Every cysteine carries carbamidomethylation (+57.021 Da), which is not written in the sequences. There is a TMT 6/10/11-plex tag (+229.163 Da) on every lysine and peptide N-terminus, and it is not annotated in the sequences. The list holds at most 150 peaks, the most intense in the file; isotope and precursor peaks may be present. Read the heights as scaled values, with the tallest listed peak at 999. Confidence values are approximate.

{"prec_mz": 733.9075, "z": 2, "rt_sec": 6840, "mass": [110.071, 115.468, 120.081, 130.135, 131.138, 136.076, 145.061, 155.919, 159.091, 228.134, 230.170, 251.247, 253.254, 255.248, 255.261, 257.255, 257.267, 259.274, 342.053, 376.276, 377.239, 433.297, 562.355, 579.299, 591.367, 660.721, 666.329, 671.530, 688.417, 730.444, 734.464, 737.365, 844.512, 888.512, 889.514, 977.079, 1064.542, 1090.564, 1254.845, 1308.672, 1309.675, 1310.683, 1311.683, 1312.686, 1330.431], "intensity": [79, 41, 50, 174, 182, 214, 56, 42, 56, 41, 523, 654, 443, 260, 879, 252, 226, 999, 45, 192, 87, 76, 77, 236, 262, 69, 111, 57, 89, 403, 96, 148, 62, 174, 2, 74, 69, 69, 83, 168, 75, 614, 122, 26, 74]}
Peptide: FSDSAPAWK - 0.99
PTMs: only the fixed ones | Cleavages seen: 6 of 8 | Protein's organism: Mytilus galloprovincialis | Observed mass: 1465.800 Da | Residues the ladder does not order: S2-D3, P6-A7
Fragment ions:
120.081: Imm-F
130.135: tag reporter
131.138: tag reporter
159.091: Imm-W
230.170: whole tag
376.276: y1
377.239: b1
562.355: y2
579.299: b3
666.329: b4
730.444: y4
737.365: b5
888.512: y6
889.514: y6 M+1
1090.564: y8

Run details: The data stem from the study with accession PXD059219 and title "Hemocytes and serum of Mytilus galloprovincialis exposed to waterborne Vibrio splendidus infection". Sample from Mytilus galloprovincialis. Hemolymph pools centrifuged into hemocytes and serum; urea/thiourea/CHAPS lysis, acetone precipitation, TCEP/IAA, trypsin digestion; TMT-10plex labelling (5 control, 5 infected), high-pH reversed-phase fractionation into 8 fractions; nanoLC-MS/MS on LTQ-Orbitrap Elite. Sample details: run type: fraction series; material: hemocytes; tmt mix: 5 control and 5 Vibrio splendidus infected pools; fraction: high pH fraction 6. Proteolysis was carried out with trypsin. The spectra were recorded on LTQ Orbitrap Elite.